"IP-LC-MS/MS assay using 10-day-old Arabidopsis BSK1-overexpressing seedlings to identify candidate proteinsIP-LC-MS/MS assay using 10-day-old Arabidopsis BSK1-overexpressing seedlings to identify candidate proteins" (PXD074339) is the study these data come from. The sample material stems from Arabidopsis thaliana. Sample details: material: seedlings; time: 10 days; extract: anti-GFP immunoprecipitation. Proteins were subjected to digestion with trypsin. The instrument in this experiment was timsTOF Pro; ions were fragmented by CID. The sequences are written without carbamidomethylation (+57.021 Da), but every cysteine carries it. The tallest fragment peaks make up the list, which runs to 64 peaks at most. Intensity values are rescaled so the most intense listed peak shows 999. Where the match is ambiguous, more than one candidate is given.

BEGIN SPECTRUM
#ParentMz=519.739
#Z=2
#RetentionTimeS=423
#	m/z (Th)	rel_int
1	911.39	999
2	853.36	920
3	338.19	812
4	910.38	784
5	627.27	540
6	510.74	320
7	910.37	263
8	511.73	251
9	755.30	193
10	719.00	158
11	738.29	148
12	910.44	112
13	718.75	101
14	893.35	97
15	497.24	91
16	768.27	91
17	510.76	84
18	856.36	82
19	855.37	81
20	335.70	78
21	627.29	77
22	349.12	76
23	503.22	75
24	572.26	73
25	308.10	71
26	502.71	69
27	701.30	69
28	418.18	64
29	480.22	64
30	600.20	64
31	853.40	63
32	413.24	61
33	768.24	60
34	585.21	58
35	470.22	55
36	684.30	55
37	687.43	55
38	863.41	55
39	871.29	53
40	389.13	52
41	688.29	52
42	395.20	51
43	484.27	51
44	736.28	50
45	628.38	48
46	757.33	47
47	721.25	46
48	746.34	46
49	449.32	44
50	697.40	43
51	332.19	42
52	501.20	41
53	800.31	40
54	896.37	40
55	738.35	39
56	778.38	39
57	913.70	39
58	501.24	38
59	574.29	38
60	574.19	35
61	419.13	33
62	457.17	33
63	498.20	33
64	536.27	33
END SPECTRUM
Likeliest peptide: KGPECEYR (confidence 95%)
Modifications: only the fixed ones; Elemental formula: C43H67N13O15S; Calculated monoisotopic mass: 1037.4600 Da; Backbone bonds with an ion: 4 of 7; Precursor neutral mass: 1037.463 Da; Order not shown by the fragments: P3-C5, Y7-R8
Marked peaks:
y6-H2O(2+)	418.18
precursor-H2O(2+)	510.74
b5	572.26
b6	701.30
y5-H2O	738.29
y6	853.36
y7-NH3	893.35
y7	910.37